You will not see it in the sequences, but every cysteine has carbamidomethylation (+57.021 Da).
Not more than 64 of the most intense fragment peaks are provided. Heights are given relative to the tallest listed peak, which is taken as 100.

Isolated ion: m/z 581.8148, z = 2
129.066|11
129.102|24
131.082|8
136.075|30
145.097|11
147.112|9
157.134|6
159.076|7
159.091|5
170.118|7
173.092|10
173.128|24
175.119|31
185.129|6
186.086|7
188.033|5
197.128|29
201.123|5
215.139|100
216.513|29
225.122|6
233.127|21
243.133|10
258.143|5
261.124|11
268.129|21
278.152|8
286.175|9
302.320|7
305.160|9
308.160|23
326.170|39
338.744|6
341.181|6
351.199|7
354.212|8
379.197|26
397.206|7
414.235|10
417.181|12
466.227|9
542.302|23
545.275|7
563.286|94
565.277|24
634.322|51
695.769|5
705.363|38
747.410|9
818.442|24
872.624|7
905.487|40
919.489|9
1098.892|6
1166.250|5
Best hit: EITALAPSTMK at M+1
Posterior probability: 90%
Also possible: KESALSTRDR (confidence 5%)
The fragments do not clearly separate these candidates.
Mods: none | Order not fixed by the main ion series: E1-I2
Assignments, assuming the first: 129.10 y1-H2O | 145.10 int. TA-CO | 147.11 y1 | 157.13 int. AL-CO | 173.09 int. TA | 185.13 int. AL | 215.14 a2 | 225.12 b2-H2O | 243.13 b2 | 261.12 y2-NH3 | 278.15 y2 | 286.18 int. ITA | 326.17 b3-H2O | 379.20 y3 | 397.21 b4-H2O | 417.18 int. PSTM | 466.23 y4 | 545.28 y5-H2O | 563.29 y5 | 634.32 y6 | 747.41 y7 | 818.44 y8 | 919.49 y9

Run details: The sample was prepared from Mus musculus. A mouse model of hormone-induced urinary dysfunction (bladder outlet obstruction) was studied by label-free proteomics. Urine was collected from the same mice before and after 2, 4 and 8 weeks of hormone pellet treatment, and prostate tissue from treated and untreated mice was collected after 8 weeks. Sample conditions: material: prostate; treatment: untreated; time: 8 weeks. The digest was prepared with trypsin. Run on Q Exactive, fragmented with HCD.